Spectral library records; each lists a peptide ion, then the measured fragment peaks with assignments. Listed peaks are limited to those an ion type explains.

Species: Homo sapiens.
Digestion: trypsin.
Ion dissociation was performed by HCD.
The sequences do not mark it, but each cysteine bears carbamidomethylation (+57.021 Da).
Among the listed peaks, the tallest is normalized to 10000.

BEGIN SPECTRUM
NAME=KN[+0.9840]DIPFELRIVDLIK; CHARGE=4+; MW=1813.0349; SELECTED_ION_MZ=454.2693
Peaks
  120.082, 7603 [imm(F)]
  129.103, 10000 [y1-H2O]
  130.087, 6577 [y1-NH3]
  147.114, 8774 [y1]
  226.120, 1656 [b2-H2O]
  244.130, 1599 [b2]
  260.199, 2394 [y2]
  341.148, 1837 [b3-H2O]
  359.158, 5015 [b3]
  373.283, 2268 [y3]
  444.247, 1334 [a4]
  448.277, 3931 [y11 3+]
  448.611, 4055 [y11 3+ isotope]
  472.243, 9941 [b4]
  485.331, 2639 [y8 2+]
  549.851, 5669 [y9 2+]
  569.295, 1107 [b5]
  623.386, 7085 [y10 2+]
  671.913, 3438 [y11 2+]
  672.414, 3989 [y11 2+ isotope]
END SPECTRUM
Posterior probability: 99%

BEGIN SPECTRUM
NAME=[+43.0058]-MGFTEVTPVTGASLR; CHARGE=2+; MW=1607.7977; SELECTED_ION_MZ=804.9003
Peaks
  231.095, 481 [internal TE]
  232.075, 2172 [b2]
  288.134, 827 [internal GFT-H2O]
  306.144, 471 [internal GFT]
  330.165, 557 [internal TEV]
  351.148, 1619 [a3]
  375.234, 494 [y3]
  379.142, 2328 [b3]
  462.178, 2285 [b4-H2O]
  480.190, 1031 [b4]
  503.291, 656 [y5]
  591.221, 3000 [b5-H2O]
  604.340, 1002 [y6]
  609.233, 672 [b5]
  782.451, 699 [y8-H2O]
  783.434, 555 [y8-NH3]
  800.460, 10000 [y8]
  901.508, 8828 [y9]
  1000.576, 4180 [y10]
  1129.618, 2556 [y11]
  1230.666, 3318 [y12]
  1434.757, 623 [y14]
END SPECTRUM
Posterior probability: 90%

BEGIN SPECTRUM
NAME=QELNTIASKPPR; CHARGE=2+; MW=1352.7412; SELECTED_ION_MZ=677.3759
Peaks
  101.071, 382 [a1]
  175.119, 688 [y1]
  228.133, 540 [internal LN]
  230.114, 1796 [a2]
  240.098, 900 [b2-H2O]
  241.082, 515 [b2-NH3]
  258.108, 3284 [b2]
  272.170, 384 [y2]
  353.181, 541 [b3-H2O]
  354.167, 430 [b3-NH3]
  369.224, 6646 [y3]
  371.192, 1490 [b3]
  384.224, 444 [internal ASKP]
  435.262, 508 [y8 2+]
  485.237, 409 [b4]
  492.285, 575 [y9 2+]
  497.320, 686 [y4]
  548.826, 1527 [y10 2+]
  568.274, 575 [b5-H2O]
  569.256, 1284 [b5-NH3]
  584.350, 2445 [y5]
  586.282, 592 [b5]
  613.351, 545 [y11 2+]
  655.389, 6445 [y6]
  668.372, 8369 [prec-H2O 2+]
  668.868, 10000 [prec-NH3 2+]
  768.471, 3159 [y7]
  869.520, 2900 [y8]
  983.560, 4236 [y9]
  1096.646, 3303 [y10]
END SPECTRUM
Posterior probability: 99%